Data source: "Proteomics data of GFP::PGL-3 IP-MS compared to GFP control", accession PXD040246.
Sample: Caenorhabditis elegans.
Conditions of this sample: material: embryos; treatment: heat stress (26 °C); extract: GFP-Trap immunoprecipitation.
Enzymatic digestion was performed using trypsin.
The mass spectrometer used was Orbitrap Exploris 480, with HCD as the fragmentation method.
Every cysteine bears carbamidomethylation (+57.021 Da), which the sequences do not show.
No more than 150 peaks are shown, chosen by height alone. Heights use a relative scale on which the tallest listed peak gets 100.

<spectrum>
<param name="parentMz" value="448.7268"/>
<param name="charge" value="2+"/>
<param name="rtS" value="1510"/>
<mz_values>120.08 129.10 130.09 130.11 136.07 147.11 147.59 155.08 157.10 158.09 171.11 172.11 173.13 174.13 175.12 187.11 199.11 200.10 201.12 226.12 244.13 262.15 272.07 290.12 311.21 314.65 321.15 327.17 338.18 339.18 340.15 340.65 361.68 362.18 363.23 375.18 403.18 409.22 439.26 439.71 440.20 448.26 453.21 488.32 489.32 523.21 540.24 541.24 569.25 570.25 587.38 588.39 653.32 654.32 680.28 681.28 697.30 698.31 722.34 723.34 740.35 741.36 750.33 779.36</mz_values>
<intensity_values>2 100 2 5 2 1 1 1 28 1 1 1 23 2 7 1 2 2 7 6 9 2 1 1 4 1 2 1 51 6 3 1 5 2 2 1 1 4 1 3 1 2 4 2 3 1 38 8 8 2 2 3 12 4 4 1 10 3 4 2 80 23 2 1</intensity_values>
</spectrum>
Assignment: GVSLSDYR
ID confidence: 99%
Mods: none; Calculated mass: 895.4399 Da; Error: -1.0 ppm; From protein: RNA polymerase-associated protein RTF1 homolog (rtfo-1, G5EBY0); Species: Caenorhabditis elegans; Observed mass: 895.439 Da; Order taken from the database: G1-V2
Fragment ions:
m/z 129.10: a2+
m/z 130.11: a2+ iso1
m/z 136.07: imm. Y
m/z 157.10: b2+
m/z 158.09: y1-NH3+
m/z 173.13: internal-SL-CO
m/z 174.13: internal-SL-CO iso1
m/z 175.12: y1+
m/z 187.11: internal-VS
m/z 201.12: internal-SL
m/z 226.12: b3-H2O+
m/z 244.13: b3+
m/z 321.15: y2-NH3+
m/z 327.17: y5++
m/z 338.18: y2+
m/z 339.18: y2+ iso1
m/z 361.68: y6-H2O++
m/z 362.18: y6-H2O++ iso1
m/z 403.18: internal-SLSD
m/z 453.21: y3+
m/z 523.21: y4-NH3+
m/z 540.24: y4+
m/z 541.24: y4+ iso1
m/z 653.32: y5+
m/z 654.32: y5+ iso1
m/z 722.34: b7+
m/z 723.34: b7+ iso1
m/z 740.35: y6+
m/z 741.36: y6+ iso1